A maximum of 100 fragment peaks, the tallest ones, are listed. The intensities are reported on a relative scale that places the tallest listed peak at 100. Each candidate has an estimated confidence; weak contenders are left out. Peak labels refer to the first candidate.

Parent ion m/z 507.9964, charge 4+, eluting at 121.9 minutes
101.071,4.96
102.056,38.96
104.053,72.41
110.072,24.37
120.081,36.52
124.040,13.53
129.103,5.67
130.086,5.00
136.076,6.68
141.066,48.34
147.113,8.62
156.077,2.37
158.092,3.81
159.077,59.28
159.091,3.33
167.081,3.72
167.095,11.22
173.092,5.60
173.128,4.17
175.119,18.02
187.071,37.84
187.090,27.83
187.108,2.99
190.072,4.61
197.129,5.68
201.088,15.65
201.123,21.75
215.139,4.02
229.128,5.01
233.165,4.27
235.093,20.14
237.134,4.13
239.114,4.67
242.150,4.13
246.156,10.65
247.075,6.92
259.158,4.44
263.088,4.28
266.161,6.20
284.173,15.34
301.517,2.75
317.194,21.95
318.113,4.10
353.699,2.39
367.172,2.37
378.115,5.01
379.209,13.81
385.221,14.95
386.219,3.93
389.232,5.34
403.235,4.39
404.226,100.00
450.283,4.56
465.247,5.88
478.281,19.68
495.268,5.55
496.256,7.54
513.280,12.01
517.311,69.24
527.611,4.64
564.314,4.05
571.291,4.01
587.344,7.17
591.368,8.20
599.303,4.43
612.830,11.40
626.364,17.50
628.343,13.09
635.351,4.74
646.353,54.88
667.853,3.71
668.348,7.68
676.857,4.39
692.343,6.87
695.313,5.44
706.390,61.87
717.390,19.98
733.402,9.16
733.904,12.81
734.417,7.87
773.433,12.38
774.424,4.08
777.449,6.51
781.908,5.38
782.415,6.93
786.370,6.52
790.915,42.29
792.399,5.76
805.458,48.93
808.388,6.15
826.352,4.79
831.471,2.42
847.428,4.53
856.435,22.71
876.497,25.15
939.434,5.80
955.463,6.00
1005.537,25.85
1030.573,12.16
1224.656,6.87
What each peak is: 104.05: imm(M), 159.08: a2, 790.92: y13++, 102.06: imm(E), 187.07: b2, 120.08: imm(F), 110.07: imm(H), 856.44: y14++, 626.36: y5, 284.17: y2, 385.22: y3, 733.90: y12++ isotope, 773.43: y6, 1030.57: y9, 513.28: y4, 612.83: y10++, 733.40: y12++, 147.11: y1, 668.35: y11-NH3++, 496.26: y4-NH3, 782.42: y13-H2O++ isotope, 1224.66: y10, 266.16: y2-H2O, 129.10: y1-H2O, 495.27: y4-H2O, 781.91: y13-H2O++, 378.12: internal MMD, 130.09: y1-NH3, 101.07: imm(Q), 527.61: y13+++, 847.43: y14-H2O++, 676.86: y11++, 318.11: b3, 571.29: y14+++, 667.85: y11-H2O++, 367.17: internal QTH
Likeliest peptide: GEMMDLQH[Carbamidomethyl]GSLFLQTHK
Probability: 75%

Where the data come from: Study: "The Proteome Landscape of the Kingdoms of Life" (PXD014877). Conditions of this sample: organism: Gallus gallus; fraction: high-pH fraction 7. For digestion, trypsin was used. The measurements used Q Exactive as the mass spectrometer and HCD for fragmentation.